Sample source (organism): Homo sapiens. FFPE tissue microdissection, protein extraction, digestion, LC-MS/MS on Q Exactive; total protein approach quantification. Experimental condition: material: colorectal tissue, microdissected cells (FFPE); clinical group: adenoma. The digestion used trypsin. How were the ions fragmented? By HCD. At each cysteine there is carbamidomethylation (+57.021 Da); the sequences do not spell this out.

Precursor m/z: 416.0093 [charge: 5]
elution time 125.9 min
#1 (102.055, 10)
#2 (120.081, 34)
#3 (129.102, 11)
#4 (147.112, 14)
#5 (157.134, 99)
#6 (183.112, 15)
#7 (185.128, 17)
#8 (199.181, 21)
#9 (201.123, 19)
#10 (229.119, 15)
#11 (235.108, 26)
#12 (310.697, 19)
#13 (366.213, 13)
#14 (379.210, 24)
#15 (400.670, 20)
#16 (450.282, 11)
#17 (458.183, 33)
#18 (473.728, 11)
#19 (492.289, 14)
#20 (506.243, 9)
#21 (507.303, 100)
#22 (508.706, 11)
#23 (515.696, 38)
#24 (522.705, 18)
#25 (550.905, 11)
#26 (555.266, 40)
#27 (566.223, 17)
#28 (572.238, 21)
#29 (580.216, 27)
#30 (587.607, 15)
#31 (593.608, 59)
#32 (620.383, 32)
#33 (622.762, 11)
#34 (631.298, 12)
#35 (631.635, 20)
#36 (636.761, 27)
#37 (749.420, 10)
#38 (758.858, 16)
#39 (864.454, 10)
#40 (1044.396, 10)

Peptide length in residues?
17 residues in total.

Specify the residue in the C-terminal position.
K, lysine.

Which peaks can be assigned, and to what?
102.055  Imm-E
120.081  Imm-F
129.102  y1-H2O
147.112  y1
157.134  a2
185.128  b2
201.123  internal LD-CO
229.119  internal LD
310.697  y5^2
366.213  y6-H2O^2
450.282  y3
506.243  y12^3
507.303  y4
555.266  y13^3
593.608  y14^3
620.383  y5
631.298  y15^3
631.635  y15^3 iso1
758.858  y12^2
864.454  y7

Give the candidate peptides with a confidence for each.
ALLDFERHDDDELGFRK (confidence 99%)

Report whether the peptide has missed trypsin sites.
Uncut after R7 and R16; total 2.

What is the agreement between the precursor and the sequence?
Error +1.4 ppm vs. calculated m/z 416.0087.